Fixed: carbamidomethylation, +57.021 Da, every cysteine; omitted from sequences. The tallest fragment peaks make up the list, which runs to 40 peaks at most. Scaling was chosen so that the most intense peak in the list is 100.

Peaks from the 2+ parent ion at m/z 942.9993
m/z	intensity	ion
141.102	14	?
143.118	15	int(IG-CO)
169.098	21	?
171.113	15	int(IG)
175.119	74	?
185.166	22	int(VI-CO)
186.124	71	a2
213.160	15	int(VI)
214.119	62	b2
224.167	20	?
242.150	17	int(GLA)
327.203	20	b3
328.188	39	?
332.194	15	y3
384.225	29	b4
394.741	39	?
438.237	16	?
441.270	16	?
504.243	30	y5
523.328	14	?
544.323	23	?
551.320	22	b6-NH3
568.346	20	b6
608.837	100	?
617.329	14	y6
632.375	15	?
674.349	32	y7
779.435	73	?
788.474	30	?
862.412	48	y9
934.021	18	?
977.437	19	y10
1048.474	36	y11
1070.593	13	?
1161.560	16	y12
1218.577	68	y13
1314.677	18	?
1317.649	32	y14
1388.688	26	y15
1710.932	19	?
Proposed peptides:
1. NVIGLAVGIADGMGLGDNAK (99%)
PTMs: none
Elemental formula: C80H137N23O27S
Error: +3.5 ppm
Source protein: Glycerol-3-phosphate dehydrogenase [NAD(P)+] (gpsA, A0ABY6IG04)
Residues: 195-214
Taxon: Streptomyces peucetius
Order taken from the database: N1-V2, G12-M13, G16-D17, N18-K20

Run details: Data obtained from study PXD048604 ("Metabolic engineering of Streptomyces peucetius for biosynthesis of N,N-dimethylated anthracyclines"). The sample was obtained from Streptomyces peucetius subsp. caesius. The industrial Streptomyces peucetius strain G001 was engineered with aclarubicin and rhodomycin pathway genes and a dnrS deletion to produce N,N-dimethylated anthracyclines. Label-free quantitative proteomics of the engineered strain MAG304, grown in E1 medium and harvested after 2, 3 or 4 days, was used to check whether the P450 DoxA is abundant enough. Digestion was done with trypsin. Instrument: Q Exactive HF, HCD.